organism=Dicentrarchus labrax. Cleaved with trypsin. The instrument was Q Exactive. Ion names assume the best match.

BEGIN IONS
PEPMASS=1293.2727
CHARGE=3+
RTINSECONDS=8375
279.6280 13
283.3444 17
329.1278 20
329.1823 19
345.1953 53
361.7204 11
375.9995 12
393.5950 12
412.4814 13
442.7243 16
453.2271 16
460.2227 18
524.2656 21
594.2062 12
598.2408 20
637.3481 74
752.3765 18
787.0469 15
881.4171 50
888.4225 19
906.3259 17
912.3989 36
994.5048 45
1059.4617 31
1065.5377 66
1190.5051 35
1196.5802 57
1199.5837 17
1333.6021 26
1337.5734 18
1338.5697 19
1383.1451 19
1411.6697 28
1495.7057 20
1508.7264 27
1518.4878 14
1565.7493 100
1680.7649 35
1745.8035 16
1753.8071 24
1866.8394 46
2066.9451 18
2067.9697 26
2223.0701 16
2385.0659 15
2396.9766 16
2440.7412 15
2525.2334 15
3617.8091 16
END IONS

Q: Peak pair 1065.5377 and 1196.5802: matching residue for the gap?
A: The match is methionine (M): gap 131.0425, residue mass 131.0405.

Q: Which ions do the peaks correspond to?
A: 453.2271: y3; 524.2656: y4; 637.3481: y5; 752.3765: y6; 881.4171: y7; 994.5048: y8; 1065.5377: y9; 1196.5802: y10; 1411.6697: y12; 1508.7264: y13; 1565.7493: y14; 1680.7649: y15; 1866.8394: y17; 2066.9451: y19; 460.2227: b5; 888.4225: b9; 329.1823: internal ISQ

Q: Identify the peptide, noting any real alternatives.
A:
1) MGAISQSNVNLVGSHC[Carbamidomethyl]GVSIGEDGPSQMALEDLAMFR - 0.98

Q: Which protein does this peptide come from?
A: Transketolase (tktb, A0A8C4HB22), residues 406 to 442.